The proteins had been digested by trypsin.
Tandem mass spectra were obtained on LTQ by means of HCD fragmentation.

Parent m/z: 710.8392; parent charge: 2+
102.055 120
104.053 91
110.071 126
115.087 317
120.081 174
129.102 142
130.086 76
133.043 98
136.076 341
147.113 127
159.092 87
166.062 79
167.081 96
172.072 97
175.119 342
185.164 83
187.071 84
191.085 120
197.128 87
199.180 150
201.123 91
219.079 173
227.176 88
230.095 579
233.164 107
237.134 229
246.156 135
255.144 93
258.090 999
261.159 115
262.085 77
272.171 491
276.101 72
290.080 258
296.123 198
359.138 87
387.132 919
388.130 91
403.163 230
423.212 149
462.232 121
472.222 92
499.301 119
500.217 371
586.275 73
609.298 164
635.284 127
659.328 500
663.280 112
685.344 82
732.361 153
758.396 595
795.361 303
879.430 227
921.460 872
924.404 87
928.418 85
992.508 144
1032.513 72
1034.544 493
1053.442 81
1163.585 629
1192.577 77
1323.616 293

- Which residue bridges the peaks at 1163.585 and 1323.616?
  The difference is 160.031, which corresponds to cysteine (C) with carbamidomethylation, residue mass 160.031.

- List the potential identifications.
  PC(cam)ELYVC(cam)NIPR
Confidence: 99%
Next best: -

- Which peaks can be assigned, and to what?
  258.09,b2
387.13,b3
921.46,y7
1163.59,y9
758.40,y6
230.10,a2
659.33,y5
1034.54,y8
272.17,y2
500.22,b4
175.12,y1
136.08,imm(Y)
1323.62,y10
290.08,internal-C(cam)E
403.16,internal-C(cam)EL
635.28,a5
102.06,imm(E)
499.30,y4
663.28,b5
133.04,imm(C(cam))
255.14,y2-NH3
472.22,a4
359.14,a3
262.09,internal-C(cam)E-CO

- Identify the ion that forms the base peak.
  Ion b2 is the peak at m/z 258.090: the first 2 residues (PC), charge 1+.

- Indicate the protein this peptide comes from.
  Pyruvate dehydrogenase E1 component subunit alpha (AT9943_LOCUS7, A0A7G2DRX4), residues 649 to 659; it is shared, with other genes numbering 2.

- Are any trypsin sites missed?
  No missed sites.